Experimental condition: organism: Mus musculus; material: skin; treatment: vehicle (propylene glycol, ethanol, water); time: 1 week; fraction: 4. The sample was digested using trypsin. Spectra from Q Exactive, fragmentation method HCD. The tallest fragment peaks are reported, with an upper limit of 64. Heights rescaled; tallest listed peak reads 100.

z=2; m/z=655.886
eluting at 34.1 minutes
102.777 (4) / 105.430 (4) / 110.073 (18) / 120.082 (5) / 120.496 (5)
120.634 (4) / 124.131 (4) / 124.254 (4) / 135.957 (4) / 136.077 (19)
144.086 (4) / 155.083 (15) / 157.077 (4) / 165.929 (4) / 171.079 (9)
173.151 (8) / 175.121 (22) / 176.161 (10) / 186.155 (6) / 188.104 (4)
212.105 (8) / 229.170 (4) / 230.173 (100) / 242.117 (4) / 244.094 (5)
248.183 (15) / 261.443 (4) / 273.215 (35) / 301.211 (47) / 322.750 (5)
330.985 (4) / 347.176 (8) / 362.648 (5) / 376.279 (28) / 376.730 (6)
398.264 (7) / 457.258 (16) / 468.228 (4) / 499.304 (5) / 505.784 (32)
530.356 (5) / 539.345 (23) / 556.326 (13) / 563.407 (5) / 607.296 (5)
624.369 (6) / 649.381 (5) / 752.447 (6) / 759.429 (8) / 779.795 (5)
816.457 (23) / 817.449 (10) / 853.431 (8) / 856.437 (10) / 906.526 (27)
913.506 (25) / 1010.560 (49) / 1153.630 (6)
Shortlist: {"(+229.16)-APPGGYYK(+229.16)": "confident"}
Theoretical neutral mass: 1309.7436 Da
Bond coverage: 6 of 7
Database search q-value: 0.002
Source protein: Sushi-repeat-containing protein SRPX (Srpx, Q9R0M3)
Explained peaks:
| m/z | ion |
|---|---|
| 376.279 | y1 |
| 539.345 | y2 |
| 759.429 | y4 |
| 816.457 | y5 |
| 913.506 | y6 |
| 457.258 | y6++ |
| 1010.560 | y7 |
| 505.784 | y7++ |
| 301.211 | b1 |
| 398.264 | b2 |
| 273.215 | a1 |
| 155.083 | internal PG |
| 212.105 | internal PGG |
| 136.077 | imm(Y) |
| 230.173 | cleaved tag |